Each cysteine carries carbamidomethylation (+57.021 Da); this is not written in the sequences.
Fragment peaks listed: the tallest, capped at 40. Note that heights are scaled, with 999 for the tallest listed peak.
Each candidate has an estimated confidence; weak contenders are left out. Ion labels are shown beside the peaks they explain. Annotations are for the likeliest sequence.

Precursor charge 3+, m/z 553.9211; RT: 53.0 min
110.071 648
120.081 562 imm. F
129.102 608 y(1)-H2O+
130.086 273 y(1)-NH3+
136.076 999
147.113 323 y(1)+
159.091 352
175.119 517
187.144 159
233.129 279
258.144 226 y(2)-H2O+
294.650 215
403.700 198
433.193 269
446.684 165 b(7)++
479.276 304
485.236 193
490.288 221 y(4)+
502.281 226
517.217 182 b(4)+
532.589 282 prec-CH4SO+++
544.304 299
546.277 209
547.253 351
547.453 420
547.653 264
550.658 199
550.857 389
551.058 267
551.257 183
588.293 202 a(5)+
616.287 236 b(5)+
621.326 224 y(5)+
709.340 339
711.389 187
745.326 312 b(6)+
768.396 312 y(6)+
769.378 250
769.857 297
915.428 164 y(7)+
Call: MDRNVEM(ox)FMTIEK
Estimated probability: 99%
Molecular formula: C69H114N18O23S3; Monoisotopic mass: 1658.7466 Da; Mass error: -3.1 ppm; Bond coverage: 7 of 12; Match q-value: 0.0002; Organism: Homo sapiens; Order taken from the database: M1-N4, T10-E12

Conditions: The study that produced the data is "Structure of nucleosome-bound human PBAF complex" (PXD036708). Sample: Homo sapiens. PBAF (expressed in Expi293F cells) mixed 1:1 with acetylated nucleosome plus ADP-BeF3, cross-linked with DSS, acetone precipitated, reduced, alkylated, trypsin digested, C18 desalted; EASY-nLC, Q Exactive DDA, pLink2 analysis. Recorded for this sample: strain: Expi293F; material: purified recombinant PBAF complex bound to acetylated nucleosome; treatment: DSS cross-linking with ADP-BeF3. The proteins underwent trypsin digestion. Acquired on Q Exactive with HCD.